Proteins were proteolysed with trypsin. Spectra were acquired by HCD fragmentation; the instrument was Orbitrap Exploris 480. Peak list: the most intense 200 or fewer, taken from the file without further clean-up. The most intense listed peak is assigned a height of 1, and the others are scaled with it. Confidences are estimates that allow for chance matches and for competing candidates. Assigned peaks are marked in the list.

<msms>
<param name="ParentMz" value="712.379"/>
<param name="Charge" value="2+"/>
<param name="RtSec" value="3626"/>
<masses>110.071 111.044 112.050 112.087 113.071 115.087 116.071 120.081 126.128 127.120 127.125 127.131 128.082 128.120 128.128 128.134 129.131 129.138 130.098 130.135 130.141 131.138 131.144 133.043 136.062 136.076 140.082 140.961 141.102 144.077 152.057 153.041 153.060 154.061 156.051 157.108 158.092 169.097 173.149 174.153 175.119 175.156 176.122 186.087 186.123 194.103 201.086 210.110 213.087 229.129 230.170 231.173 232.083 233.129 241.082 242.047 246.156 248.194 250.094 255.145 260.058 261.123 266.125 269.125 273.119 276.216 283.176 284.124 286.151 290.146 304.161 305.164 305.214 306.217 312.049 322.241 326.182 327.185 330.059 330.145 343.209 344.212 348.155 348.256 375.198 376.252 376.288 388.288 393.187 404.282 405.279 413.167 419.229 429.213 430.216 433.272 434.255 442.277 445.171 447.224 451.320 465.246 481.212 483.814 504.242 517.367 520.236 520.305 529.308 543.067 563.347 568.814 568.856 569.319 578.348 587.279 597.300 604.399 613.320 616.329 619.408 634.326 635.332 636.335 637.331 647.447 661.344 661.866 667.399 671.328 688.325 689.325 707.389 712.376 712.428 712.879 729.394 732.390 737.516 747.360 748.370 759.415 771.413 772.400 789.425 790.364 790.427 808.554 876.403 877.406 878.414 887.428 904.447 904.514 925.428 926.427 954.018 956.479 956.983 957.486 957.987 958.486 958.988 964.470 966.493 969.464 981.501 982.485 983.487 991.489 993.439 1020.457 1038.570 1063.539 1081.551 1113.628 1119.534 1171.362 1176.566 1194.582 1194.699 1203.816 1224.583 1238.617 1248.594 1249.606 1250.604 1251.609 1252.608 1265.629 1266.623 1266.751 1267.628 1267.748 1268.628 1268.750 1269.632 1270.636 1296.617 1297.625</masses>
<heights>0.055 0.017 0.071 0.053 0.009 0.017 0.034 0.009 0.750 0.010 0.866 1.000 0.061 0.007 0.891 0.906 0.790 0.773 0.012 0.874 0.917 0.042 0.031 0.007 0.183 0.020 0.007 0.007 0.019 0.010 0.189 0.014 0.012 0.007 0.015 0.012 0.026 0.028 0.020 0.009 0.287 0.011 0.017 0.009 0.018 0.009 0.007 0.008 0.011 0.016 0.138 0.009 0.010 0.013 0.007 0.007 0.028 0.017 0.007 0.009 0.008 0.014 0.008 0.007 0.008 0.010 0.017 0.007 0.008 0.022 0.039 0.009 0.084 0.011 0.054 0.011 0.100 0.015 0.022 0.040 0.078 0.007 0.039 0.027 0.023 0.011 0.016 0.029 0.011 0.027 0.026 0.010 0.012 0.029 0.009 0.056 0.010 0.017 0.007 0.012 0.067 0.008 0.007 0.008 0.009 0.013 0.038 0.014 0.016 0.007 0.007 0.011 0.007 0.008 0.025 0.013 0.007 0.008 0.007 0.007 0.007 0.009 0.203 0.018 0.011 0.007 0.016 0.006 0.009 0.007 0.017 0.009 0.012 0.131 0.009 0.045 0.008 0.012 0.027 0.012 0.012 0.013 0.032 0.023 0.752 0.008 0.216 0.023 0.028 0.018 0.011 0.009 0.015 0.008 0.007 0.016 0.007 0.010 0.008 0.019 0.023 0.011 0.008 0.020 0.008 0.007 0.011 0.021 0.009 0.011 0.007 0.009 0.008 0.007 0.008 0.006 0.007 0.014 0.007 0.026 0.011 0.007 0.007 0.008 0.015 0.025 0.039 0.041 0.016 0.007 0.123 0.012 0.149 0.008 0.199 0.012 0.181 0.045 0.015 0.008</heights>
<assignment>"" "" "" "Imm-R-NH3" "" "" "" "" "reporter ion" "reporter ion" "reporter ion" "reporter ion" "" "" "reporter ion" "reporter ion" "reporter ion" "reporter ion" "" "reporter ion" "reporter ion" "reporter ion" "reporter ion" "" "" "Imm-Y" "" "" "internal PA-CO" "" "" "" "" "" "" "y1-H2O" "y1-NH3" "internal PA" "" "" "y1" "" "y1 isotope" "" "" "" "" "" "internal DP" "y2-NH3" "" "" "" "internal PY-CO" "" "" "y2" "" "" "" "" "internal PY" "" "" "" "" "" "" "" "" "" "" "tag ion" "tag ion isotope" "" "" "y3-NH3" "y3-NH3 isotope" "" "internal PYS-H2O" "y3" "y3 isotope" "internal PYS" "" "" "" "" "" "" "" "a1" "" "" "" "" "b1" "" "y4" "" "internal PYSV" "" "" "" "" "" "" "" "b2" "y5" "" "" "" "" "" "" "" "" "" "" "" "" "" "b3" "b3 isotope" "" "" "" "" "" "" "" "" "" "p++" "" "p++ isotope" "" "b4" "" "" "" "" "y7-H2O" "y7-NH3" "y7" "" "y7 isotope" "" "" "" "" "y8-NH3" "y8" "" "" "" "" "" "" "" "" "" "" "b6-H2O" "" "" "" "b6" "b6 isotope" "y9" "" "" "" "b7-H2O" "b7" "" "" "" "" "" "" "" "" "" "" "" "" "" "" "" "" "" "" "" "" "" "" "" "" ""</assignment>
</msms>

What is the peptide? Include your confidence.
1) (tmtpro)-QSDPYSVPAR (high, 99%)

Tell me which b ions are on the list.
b1, b2, b3, b4, b6 and b7.

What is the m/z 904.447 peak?
The ion y8 accounts for m/z 904.447: the last 8 residues (DPYSVPAR), charge 1+.

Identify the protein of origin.
Vinculin (VCL, P18206), residues 96 to 105.

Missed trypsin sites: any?
No, none.